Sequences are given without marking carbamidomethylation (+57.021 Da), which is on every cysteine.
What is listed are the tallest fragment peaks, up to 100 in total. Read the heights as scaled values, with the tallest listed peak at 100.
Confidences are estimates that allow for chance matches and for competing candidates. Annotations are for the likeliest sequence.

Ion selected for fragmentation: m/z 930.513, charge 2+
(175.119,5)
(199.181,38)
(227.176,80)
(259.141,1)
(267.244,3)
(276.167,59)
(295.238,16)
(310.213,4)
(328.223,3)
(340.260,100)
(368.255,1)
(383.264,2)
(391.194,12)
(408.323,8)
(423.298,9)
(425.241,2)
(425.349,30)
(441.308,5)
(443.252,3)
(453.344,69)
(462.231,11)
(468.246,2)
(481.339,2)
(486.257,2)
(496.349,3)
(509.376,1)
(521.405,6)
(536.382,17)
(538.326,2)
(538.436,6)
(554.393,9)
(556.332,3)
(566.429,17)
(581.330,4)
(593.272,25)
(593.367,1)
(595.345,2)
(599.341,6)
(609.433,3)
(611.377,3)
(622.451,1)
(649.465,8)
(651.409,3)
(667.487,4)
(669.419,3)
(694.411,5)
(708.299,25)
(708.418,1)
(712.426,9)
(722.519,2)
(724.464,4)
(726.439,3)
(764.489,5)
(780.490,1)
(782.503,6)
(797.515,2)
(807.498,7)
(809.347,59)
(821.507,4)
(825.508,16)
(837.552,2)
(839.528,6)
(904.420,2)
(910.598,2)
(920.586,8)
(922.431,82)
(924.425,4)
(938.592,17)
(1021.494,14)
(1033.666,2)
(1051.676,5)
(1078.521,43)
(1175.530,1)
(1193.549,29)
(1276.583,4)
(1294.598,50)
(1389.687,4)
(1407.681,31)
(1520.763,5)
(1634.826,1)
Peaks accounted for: 175.119 y1 +R, 276.167 y2 +T, 391.194 y3 +D, 462.231 y4 +A, 593.272 y5 +M, 708.299 y6 +D, 809.347 y7 +T, 922.431 y8 +I, 1021.494 y9 +V, 1078.521 y10 +G, 1193.549 y11 +D, 1294.598 y12 +T, 1407.681 y13 +L, 1520.763 y14 +I, 227.176 b2 +IL, 340.260 b3 +L, 453.344 b4 +I, 566.429 b5 +L, 782.503 b7 +TD, 839.528 b8 +G, 938.592 b9 +V, 1051.676 b10 +I, 259.141 y2-NH3, 904.420 y8-H2O, 1175.530 y11-H2O, 1276.583 y12-H2O, 649.465 b6-H2O, 764.489 b7-H2O, 821.507 b8-H2O, 920.586 b9-H2O, 1033.666 b10-H2O, 199.181 a2, 425.349 a4, 538.436 a5, 910.598 a9, 310.213 int ILT-H2O, 328.223 int ILT, 441.308 int LILT, 443.252 int ILTD
Candidates, best first:
1. ILLILTDGVITDMADTR (prob. 0.99)
Chemical formula: C81H142N20O27S; Theoretical neutral mass: 1859.0074 Da; Bond coverage: 15 of 16; Protein match: Copine-4 (CPNE4, Q96A23); Protein positions: 438-454; Order not fixed by the main ion series: none

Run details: Sample: Homo sapiens. The experiment used HCD for fragmentation.